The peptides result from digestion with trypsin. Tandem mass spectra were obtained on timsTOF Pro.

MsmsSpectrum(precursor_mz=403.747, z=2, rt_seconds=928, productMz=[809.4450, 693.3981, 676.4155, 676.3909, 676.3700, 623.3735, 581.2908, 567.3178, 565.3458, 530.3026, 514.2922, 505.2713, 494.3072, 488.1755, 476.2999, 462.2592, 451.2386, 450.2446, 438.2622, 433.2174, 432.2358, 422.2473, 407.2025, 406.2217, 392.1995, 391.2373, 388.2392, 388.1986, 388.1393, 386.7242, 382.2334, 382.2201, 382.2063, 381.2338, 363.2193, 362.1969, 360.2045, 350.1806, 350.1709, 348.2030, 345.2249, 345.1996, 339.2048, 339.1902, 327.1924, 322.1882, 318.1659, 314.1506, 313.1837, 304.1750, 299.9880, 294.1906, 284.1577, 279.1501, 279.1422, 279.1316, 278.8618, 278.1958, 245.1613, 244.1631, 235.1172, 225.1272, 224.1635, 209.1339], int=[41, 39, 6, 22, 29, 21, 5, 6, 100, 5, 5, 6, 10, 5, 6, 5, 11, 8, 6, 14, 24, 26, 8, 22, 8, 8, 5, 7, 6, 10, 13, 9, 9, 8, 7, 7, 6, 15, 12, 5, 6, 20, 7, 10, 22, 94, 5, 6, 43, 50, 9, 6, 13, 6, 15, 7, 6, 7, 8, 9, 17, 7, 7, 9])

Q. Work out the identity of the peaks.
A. 244.1631 (y2), 313.1837 (b3), 348.2030 (int(LHP)), 450.2446 (int(QALH)), 494.3072 (y4), 565.3458 (y5), 676.3700 (y6-NH3), 693.3981 (y6)

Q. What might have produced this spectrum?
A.
1. LQALHPK: 90%

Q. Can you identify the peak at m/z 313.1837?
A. m/z: 313.1837 | Ion: b3 | Description: the first 3 residues (LQA), charge 1+

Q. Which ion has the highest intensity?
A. The signal at m/z 565.3458 is annotated y5: the last 5 residues (ALHPK), charge 1+.